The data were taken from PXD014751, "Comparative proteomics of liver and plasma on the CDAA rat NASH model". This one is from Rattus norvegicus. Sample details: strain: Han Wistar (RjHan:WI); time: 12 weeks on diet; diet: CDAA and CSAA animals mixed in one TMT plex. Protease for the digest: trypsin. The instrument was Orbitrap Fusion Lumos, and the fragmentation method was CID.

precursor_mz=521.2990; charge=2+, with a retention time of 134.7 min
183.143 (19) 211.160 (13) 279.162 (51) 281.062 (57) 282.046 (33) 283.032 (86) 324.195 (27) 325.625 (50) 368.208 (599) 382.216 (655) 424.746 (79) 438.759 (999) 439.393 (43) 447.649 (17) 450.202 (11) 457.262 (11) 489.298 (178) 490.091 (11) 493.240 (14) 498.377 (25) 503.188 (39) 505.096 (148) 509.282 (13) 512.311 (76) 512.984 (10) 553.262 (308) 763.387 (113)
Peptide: (tmt)-EGHPILF (probable)
Precursor mass error: -2.2 ppm
Share of listed intensity explained: 53%
Bonds covered: 3 of 6
Protein: Sulfotransferase 1B1 (Sult1b1, P52847)
Cleavage: one end was not made by the enzyme
Order taken from the database: E1-H3, P4-I5
Fragment ions: 279.162 y2+, 489.298 y4+, 382.216 b5++, 438.759 b6++, 512.311 parent-H2O++